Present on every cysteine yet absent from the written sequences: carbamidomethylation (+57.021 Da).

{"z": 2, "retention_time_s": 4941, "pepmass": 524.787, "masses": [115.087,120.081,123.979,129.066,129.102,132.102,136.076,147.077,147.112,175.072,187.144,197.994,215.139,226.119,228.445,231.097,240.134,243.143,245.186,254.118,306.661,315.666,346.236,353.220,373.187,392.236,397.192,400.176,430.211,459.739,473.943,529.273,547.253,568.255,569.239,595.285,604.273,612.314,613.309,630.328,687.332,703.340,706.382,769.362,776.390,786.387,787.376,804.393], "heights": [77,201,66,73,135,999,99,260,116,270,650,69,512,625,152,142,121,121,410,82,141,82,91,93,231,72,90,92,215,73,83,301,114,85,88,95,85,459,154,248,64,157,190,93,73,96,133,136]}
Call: SSPQFGVTLL
Probability correct: 99%
Modifications: none
Calculated mass: 1047.5601 Da
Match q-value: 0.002
Order taken from the database: P3-F5
Fragment assignments:
m/z 120.081: imm(F)
m/z 132.102: y1
m/z 147.077: a2
m/z 175.072: b2
m/z 245.186: y2
m/z 346.236: y3
m/z 373.187: int PQF
m/z 430.211: int PQFG
m/z 529.273: int PQFGV
m/z 547.253: b5
m/z 604.273: b6
m/z 630.328: int PQFGVT
m/z 703.340: b7
m/z 776.390: a8
m/z 786.387: b8-H2O
m/z 804.393: b8

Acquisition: The sample originates from Rattus norvegicus. The sample: material: decellularized polycaprolactone fiber reinforced biotube. Digested with trypsin. Fragmentation was carried out by HCD, with Orbitrap Fusion as the instrument.